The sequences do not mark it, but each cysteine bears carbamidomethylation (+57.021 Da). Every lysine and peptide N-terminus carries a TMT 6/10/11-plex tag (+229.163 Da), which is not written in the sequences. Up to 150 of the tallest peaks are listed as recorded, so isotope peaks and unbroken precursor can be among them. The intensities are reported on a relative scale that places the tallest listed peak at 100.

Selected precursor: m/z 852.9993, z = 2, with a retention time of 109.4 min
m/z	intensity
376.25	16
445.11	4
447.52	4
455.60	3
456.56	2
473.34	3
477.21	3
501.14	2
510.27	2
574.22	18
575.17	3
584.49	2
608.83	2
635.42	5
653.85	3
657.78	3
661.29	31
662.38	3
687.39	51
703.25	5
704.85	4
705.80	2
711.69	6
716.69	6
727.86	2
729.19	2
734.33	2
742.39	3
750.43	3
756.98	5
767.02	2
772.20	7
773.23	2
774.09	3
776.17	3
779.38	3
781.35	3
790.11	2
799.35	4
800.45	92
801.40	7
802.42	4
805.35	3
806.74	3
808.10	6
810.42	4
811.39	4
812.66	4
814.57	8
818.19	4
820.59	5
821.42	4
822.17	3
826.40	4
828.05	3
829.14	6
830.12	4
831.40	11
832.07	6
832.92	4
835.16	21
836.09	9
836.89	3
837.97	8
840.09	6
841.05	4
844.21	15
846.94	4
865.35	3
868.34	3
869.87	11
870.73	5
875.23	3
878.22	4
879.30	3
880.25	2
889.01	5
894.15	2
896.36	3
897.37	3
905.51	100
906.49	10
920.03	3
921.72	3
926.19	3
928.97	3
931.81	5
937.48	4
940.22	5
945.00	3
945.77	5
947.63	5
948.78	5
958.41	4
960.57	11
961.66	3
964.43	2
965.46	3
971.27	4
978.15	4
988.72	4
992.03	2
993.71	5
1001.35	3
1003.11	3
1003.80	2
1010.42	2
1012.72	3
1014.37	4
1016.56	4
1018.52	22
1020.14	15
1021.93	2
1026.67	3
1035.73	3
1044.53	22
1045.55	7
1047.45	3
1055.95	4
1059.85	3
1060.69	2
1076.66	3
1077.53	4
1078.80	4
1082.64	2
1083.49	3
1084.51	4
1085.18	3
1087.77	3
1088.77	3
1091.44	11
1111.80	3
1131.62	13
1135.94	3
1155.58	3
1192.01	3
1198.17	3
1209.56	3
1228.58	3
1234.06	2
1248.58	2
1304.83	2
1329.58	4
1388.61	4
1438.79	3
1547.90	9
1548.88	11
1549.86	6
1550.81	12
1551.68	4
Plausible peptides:
  SQEIIPFPSTK (0.99)
Mods: only the fixed ones | Mass error: -1.4 ppm | Cleavages seen: 7 of 10 | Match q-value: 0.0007 | Taxon: Homo sapiens | Residues the ladder does not order: S1-Q2, P6-F7, P8-S9
Identified fragments:
376.25 → y1
477.21 → y2
661.29 → y4
905.51 → y6
1018.52 → y7
1131.62 → y8
445.11 → b2
574.22 → b3
687.39 → b4
800.45 → b5
1044.53 → b7
1228.58 → b9
1329.58 → b10
844.21 → precursor-H2O^2
575.17 → b3 isotope
662.38 → y4 isotope
801.40 → b5 isotope
906.49 → y6 isotope
1045.55 → b7 isotope

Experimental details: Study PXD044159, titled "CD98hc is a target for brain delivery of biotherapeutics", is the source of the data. The sample was sourced from Homo sapiens. The peptides result from digestion with trypsin. For these measurements the instrument was Orbitrap Fusion and fragmentation was done by CID. Fragment tolerance: 0.5 m/z.